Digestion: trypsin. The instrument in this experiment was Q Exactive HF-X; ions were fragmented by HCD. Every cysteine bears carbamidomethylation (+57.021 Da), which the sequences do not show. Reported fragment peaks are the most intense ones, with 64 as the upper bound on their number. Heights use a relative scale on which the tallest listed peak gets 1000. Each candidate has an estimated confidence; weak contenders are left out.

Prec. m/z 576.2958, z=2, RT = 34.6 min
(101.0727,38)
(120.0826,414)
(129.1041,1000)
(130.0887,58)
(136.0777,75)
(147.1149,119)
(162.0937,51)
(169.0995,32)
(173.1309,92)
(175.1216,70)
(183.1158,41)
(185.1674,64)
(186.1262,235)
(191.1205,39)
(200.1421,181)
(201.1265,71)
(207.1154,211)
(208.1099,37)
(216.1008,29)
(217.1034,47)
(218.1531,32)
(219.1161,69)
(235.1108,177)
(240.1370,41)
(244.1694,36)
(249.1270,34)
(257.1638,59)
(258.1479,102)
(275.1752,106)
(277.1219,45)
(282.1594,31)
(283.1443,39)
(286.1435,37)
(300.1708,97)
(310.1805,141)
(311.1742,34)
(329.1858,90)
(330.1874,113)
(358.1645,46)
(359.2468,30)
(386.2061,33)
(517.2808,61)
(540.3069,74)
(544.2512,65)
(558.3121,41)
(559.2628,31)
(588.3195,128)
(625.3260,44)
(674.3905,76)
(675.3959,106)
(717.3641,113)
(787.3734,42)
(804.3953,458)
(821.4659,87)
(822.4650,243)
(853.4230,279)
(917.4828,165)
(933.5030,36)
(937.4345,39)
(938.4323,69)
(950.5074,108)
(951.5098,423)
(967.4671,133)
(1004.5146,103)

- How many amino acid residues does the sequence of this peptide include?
  10 residues.

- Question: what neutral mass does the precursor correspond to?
  In daltons, 1150.577, from (m/z − 1.00728) × 2.

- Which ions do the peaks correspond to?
  101.0727	imm. Q
120.0826	imm. F
129.1041	y1-18
130.0887	y1-17
147.1149	y1
207.1154	a2
217.1034	b2-18
235.1108	b2
257.1638	y2-18
258.1479	y2-17
275.1752	y2
330.1874	b3-18
386.2061	y3-17
517.2808	y4
588.3195	y5
717.3641	y6
787.3734	y7-17
804.3953	y7
917.4828	y8
1004.5146	y9

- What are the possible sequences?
  - FSISEANQQK, 0.99
Probable co-eluting peptide: GKNPMSLDYK, 2+, precursor 576.80. Ions: b2 186.1262, b3 300.1708, y2 310.1805, y5 625.3260, y7 853.4230, y8 967.4671